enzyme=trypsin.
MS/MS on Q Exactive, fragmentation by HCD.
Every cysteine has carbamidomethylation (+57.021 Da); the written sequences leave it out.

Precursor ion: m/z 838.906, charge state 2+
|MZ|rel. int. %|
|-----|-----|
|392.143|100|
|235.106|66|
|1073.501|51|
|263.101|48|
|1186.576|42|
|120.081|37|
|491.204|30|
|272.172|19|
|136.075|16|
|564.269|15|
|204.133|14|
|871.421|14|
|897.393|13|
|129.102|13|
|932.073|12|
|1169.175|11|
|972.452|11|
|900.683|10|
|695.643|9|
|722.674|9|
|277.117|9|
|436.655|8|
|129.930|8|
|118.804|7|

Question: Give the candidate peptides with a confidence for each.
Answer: DFEVITTFEDYIGK
Posterior probability: 99%

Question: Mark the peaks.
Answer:
| m/z | ion |
|---|---|
| 120.081 | imm. F |
| 129.102 | y1-H2O |
| 136.075 | imm. Y |
| 204.133 | y2 |
| 235.106 | a2 |
| 263.101 | b2 |
| 277.117 | int. FE |
| 392.143 | b3 |
| 491.204 | b4 |
| 871.421 | y7 |
| 972.452 | y8 |
| 1073.501 | y9 |
| 1186.576 | y10 |

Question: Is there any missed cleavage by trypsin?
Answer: Count: 0.

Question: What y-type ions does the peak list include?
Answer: y2, y7, y8, y9 and y10.

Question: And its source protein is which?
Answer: HAT repeat-containing protein (DDB_G0290181, Q54GG4, Dictyostelium discoideum), residues 75 to 88.

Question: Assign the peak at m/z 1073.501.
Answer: m/z 1073.501 is assigned as y9, that is, the last 9 residues (TTFEDYIGK), charge 1+.